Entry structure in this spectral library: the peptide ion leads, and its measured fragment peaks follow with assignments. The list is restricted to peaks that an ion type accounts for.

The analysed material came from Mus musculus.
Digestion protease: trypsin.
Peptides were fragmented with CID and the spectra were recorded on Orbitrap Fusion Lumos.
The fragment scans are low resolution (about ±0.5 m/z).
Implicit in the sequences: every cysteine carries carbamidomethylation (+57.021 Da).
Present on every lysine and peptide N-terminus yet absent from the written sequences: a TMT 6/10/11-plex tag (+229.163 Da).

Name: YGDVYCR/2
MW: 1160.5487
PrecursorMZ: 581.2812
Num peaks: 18
175.11 3 y1
318.12 8 y2-NH3
393.23 7 b1
481.18 5 y3-NH3
565.29 100 b3
566.33 20 b3 isotope
572.23 12 parent-H2O++
597.24 83 y4
598.25 12 y4 isotope
664.34 25 b4
665.25 4 b4 isotope
769.30 13 y6
799.42 4 a5
827.40 30 b5
828.43 6 b5 isotope
959.42 4 a6
987.41 18 b6
988.41 5 b6 isotope
Confidence: 95%

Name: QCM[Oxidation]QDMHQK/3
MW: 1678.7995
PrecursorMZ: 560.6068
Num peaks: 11
321.22 35 y3++
376.26 50 y1
386.80 100 y4++
504.33 90 y2
505.33 7 y2 isotope
554.65 33 parent-H2O+++
588.82 28 b7++
641.46 20 y3
908.43 60 b5
909.29 8 b5 isotope
1039.44 27 b6
Confidence: 99%

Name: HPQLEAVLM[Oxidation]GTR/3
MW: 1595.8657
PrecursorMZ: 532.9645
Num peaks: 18
296.87 44 b3++
333.15 11 y3
339.18 16 a1
353.24 16 b4++
367.20 59 b1
417.79 48 b5++
453.31 79 b6++
480.23 22 y4
502.99 56 b7++
527.10 17 parent-H2O+++
592.41 46 b3
593.32 53 y5
594.28 11 y5 isotope
616.04 100 y11++
692.36 23 y6
763.40 30 y7
892.45 14 y8
1005.53 14 y9
Confidence: 90%